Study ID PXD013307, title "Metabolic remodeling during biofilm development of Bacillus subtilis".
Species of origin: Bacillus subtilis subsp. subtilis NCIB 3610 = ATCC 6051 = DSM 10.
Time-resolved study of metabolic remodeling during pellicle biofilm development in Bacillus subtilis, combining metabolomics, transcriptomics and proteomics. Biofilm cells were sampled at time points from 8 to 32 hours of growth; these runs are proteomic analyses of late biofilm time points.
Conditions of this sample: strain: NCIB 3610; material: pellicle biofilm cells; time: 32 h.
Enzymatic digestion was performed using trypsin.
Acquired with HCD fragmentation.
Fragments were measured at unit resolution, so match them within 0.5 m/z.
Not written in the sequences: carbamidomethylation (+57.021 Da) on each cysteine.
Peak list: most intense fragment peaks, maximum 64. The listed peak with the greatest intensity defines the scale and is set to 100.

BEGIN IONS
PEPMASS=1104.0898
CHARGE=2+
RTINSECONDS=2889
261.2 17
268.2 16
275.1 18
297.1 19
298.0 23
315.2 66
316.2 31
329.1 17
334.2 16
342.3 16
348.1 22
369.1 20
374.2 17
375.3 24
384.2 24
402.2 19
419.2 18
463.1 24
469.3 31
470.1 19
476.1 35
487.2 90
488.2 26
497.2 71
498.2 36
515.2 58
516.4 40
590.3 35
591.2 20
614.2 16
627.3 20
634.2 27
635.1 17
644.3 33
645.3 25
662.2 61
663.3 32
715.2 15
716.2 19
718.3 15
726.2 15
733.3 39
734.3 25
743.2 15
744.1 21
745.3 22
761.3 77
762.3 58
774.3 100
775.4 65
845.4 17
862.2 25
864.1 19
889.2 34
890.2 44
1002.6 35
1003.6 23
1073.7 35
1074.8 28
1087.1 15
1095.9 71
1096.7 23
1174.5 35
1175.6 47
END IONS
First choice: KADSIFVTGNTAIDALNTTVR
Est. probability: 0.99
Modified residues: none; Elemental formula: C95H159N27O33; Precursor error: +2.6 ppm; Explained intensity: 48%; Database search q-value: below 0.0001; Observed mass: 2206.165 Da
Fragment ions:
- y4+, 476.1
- y5+, 590.3
- y7+, 774.3
- y8+, 889.2
- y9+, 1002.6
- y11+, 1174.5
- b4+, 402.2
- b5+, 515.2
- b6+, 662.2
- b7+, 761.3
- b8+, 862.2
- b3-NH3+, 298.0
- b4-H2O+, 384.2
- b5-H2O+, 497.2
- b6-H2O+, 644.3
- b7-H2O+, 743.2
- b8-NH3+, 845.4
- a5+, 487.2
- a6+, 634.2
- a7+, 733.3
- b6+ iso1, 663.3
- y7+ iso1, 775.4
- y9+ iso1, 1003.6